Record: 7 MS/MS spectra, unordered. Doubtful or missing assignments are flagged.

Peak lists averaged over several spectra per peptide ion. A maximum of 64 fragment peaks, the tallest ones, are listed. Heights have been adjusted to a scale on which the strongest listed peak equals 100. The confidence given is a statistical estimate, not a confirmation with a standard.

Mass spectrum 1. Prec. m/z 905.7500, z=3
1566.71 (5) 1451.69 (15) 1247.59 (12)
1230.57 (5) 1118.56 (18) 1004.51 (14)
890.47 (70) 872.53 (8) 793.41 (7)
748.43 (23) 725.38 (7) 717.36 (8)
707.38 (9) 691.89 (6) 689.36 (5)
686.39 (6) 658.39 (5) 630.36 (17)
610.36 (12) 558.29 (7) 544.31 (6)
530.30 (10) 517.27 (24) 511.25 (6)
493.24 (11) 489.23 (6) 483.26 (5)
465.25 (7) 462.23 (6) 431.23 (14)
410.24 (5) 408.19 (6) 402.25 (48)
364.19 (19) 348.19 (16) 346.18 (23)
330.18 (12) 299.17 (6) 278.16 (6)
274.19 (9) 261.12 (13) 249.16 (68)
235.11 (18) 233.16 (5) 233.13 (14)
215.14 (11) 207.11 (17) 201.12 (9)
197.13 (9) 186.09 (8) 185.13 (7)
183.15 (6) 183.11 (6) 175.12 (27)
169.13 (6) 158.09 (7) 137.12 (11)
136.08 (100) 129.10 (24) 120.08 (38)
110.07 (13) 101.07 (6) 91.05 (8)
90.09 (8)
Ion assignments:
m/z 175.12: y1+ +R
m/z 274.19: y2+ +V
m/z 402.25: y3+ +Q
m/z 517.27: y4+ +D
m/z 630.36: y5+ +L
m/z 793.41: y6+ +Y
m/z 890.47: y7+ +P
m/z 1004.51: y8+ +N
m/z 1118.56: y9+ +N
m/z 1247.59: y10+ +E
m/z 1451.69: y12+ +GF
m/z 1566.71: y13+ +D
m/z 158.09: y1-NH3+
m/z 1230.57: y10-NH3+
m/z 558.29: b5-CH4SO+
m/z 185.13: internal IA
m/z 186.09: internal AN
m/z 233.13: internal PY-CO
m/z 261.12: internal PY
m/z 299.17: internal IAN
m/z 348.19: internal YIA
m/z 462.23: internal YIAN
m/z 489.23: internal PYLD
m/z 101.07: immonium Q
m/z 120.08: immonium F
m/z 136.08: immonium Y
Potential peptides:
#1 PTM(+15.99)YIANVNEDGFENNPYLDQVR (very high, 99%)
Mods: oxidation on M3; Monoisotopic mass: 2714.2282 Da; Share of listed intensity explained: 53%; Bonds covered: 12 of 22

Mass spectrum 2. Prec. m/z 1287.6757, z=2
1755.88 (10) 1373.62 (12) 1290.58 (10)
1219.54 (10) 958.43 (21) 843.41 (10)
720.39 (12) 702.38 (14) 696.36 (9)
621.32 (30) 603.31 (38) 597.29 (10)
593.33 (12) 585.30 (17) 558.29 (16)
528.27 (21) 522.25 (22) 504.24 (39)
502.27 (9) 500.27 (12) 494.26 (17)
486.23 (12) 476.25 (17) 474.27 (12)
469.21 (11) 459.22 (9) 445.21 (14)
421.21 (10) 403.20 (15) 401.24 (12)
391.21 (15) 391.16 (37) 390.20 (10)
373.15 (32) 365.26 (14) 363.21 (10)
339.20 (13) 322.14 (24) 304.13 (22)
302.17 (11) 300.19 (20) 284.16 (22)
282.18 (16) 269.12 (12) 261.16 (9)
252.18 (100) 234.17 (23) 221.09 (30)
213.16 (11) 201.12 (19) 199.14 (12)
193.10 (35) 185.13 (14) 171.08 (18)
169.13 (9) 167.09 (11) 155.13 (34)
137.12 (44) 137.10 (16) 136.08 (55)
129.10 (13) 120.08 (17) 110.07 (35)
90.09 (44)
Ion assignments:
m/z 155.13: y1+ +K(+8.01)
m/z 252.18: y2+ +P
m/z 365.26: y3+ +L
m/z 1755.88: y16+
m/z 221.09: b2+ +GY
m/z 322.14: b3+ +T
m/z 522.25: b5+ +SL
m/z 621.32: b6+ +V
m/z 720.39: b7+ +V
m/z 137.12: y1-H2O+
m/z 234.17: y2-H2O+
m/z 304.13: b3-H2O+
m/z 391.16: b4-H2O+
m/z 504.24: b5-H2O+
m/z 603.31: b6-H2O+
m/z 702.38: b7-H2O+
m/z 193.10: a2+
m/z 494.26: a5+
m/z 593.33: a6+
m/z 199.14: internal VV
m/z 201.12: internal SL
m/z 213.16: internal LV
m/z 282.18: internal SLV-H2O
m/z 284.16: internal TSL-H2O
m/z 300.19: internal SLV
m/z 302.17: internal TSL
m/z 391.21: internal PVGH
m/z 401.24: internal TSLV
m/z 528.27: internal PVGHH
m/z 110.07: immonium H
m/z 120.08: immonium F
m/z 136.08: immonium Y
Potential peptides:
#1 GYTSLVVVPVGHHSVEDFNATLPK(+8.01) (high, 90%)
Mods: a heavy SILAC label on K24; Monoisotopic mass: 2573.3369 Da; Share of listed intensity explained: 65%; Bonds covered: 9 of 23

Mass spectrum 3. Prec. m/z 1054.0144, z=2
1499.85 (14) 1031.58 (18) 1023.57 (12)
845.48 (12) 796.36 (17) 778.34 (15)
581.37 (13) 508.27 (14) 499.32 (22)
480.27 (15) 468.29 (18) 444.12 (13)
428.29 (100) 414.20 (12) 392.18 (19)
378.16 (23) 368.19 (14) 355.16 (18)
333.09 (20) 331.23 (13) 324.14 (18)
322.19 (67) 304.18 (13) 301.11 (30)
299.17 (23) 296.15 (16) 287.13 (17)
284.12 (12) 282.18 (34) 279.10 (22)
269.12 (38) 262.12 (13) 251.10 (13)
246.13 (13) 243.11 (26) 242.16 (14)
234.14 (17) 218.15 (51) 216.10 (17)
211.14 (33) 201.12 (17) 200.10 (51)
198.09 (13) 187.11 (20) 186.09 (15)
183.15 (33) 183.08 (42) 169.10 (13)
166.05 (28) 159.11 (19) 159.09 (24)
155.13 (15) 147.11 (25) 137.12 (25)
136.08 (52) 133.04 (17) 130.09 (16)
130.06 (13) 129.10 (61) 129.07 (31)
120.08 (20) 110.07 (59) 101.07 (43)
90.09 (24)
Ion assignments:
m/z 155.13: y1+ +K(+8.01)
m/z 468.29: y4+ +ALE
m/z 581.37: y5+ +L
m/z 129.07: b2+ +GA
m/z 137.12: y1-H2O+
m/z 1031.58: y10-H2O+
m/z 101.07: a2+
Potential peptides:
#1 GAQNGC(+58.01)IIAGDNPDAALALEK(+8.01) (low, 60%)

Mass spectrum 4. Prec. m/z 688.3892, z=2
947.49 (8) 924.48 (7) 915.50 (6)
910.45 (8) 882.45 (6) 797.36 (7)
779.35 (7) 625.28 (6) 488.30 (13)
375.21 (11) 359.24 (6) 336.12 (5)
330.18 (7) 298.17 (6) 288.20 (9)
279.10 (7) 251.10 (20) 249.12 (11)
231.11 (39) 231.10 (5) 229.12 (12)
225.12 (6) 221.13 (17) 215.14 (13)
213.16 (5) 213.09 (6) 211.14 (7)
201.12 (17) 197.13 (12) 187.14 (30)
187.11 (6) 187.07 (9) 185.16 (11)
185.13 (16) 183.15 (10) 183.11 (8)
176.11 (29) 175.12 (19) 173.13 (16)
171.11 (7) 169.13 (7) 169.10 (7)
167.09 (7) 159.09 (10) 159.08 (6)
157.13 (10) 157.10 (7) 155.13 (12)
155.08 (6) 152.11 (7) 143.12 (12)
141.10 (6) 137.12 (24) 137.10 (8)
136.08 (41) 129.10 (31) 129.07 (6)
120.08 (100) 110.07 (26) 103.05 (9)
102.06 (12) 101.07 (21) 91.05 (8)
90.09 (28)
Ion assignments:
m/z 155.13: y1+ +K(+8.01)
m/z 375.21: y3+ +GY
m/z 488.30: y4+ +L
m/z 915.50: y8+
m/z 249.12: b2+ +FT
m/z 137.12: y1-H2O+
m/z 231.11: b2-H2O+
m/z 330.18: b3-H2O+
m/z 221.13: a2+
m/z 101.07: immonium Q
m/z 120.08: immonium F
m/z 136.08: immonium Y
Potential peptides:
#1 FTVLDALQLGYK(+8.01) (high, 90%)
Mods: a heavy SILAC label on K12; Monoisotopic mass: 1374.7639 Da; Share of listed intensity explained: 35%; Bonds covered: 5 of 11

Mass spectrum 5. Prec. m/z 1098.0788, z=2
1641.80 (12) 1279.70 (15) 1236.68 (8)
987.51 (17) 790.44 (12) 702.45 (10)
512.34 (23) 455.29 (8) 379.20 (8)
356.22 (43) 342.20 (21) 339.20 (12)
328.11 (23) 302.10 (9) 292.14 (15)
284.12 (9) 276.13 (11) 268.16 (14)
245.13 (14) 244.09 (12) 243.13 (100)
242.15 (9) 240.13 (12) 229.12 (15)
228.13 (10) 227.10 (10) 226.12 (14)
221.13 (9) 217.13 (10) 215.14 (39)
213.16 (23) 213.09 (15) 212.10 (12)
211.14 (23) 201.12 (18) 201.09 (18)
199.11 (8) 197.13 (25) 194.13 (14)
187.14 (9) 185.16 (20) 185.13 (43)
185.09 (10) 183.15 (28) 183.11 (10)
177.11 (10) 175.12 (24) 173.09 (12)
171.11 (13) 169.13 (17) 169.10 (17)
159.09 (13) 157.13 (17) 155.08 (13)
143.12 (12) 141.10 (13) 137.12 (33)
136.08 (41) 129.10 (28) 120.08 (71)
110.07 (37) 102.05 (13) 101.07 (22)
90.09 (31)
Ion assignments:
m/z 185.13: y1+ +R(+10.01)
m/z 512.34: y4+ +TII
m/z 987.51: y8+
m/z 1641.80: y14+
m/z 243.13: b2+ +IE
m/z 356.22: b3+ +I
m/z 455.29: b4+ +V
m/z 215.14: a2+
m/z 328.11: internal PDD
m/z 342.20: internal EIV
m/z 102.05: immonium E
Potential peptides:
#1 IEIVVPDDIVDTC(+57.02)VDTIIR(+10.01) (high, 90%)
Mods: carbamidomethylation on C13 and a heavy SILAC label on R19; Monoisotopic mass: 2194.1431 Da; Share of listed intensity explained: 28%; Bonds covered: 7 of 18

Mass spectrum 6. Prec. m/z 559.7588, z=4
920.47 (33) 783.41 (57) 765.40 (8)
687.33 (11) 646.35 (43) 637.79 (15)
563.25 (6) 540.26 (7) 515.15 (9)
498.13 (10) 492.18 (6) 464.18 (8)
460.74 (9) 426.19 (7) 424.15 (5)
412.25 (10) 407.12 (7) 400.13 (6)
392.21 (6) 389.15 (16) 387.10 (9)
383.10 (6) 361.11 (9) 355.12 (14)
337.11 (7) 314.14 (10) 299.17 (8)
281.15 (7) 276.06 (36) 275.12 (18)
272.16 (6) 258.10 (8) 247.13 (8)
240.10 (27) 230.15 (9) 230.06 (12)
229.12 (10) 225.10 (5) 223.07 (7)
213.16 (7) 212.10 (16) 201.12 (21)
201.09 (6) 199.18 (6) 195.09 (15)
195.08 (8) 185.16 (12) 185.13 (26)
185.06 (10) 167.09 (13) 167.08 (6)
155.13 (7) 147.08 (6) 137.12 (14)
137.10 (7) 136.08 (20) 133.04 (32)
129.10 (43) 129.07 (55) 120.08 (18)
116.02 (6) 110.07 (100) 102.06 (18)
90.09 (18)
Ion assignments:
m/z 240.10: b2-H2O+
m/z 400.13: b3-H2O+
m/z 515.15: b4-H2O+
m/z 102.06: a1+
m/z 110.07: immonium H
m/z 120.08: immonium F
m/z 133.04: immonium C(cam)
Potential peptides:
#1 EQC(+57.02)DLLVC(+57.02)GHHH(+57.02)SFINR(+57.02) (very low, 20%)
#2 EQC(+57.02)DLLVC(+57.02)GH(+57.02)HHSFINR(+57.02) (very low, 20%)
#3 EQC(+57.02)DLLVC(+57.02)GHH(+57.02)HSFINR(+57.02) (very low, 20%)

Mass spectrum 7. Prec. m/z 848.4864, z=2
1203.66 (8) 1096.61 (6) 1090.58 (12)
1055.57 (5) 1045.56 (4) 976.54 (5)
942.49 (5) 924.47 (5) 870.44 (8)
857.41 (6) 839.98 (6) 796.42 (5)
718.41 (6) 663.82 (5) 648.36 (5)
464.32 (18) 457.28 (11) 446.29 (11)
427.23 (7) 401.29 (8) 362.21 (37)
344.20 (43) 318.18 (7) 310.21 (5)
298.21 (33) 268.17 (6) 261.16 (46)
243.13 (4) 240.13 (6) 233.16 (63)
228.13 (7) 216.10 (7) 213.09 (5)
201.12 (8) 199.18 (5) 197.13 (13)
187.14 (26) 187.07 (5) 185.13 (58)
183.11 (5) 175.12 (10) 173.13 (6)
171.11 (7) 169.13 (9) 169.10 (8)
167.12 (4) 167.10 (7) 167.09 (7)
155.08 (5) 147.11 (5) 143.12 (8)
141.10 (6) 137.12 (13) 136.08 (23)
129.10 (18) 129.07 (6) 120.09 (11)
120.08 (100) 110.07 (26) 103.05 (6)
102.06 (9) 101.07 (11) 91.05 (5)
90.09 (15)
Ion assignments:
m/z 185.13: y1+ +R(+10.01)
m/z 464.32: y3+ +IR(+10.01)
m/z 718.41: y12++
m/z 261.16: b2+ +FI
m/z 362.21: b3+ +T
m/z 167.12: y1-H2O+
m/z 976.54: y8-H2O+
m/z 1090.58: y9-H2O+
m/z 1203.66: y10-H2O+
m/z 344.20: b3-H2O+
m/z 457.28: b4-H2O+
m/z 233.16: a2+
m/z 839.98: precursor-NH3++
m/z 173.13: internal LS-CO
m/z 183.11: internal LS-H2O
m/z 201.12: internal LS
m/z 216.10: internal NT
m/z 228.13: internal IN
m/z 120.08: immonium F
Potential peptides:
#1 FITIINNTLSDIR(+10.01)R(+10.01) (high, 90%)
Mods: a heavy SILAC label on R13 and a heavy SILAC label on R14; Monoisotopic mass: 1694.9582 Da; Share of listed intensity explained: 52%; Bonds covered: 4 of 13

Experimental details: Sample source (organism): Escherichia coli. Fragmentation was done with HCD.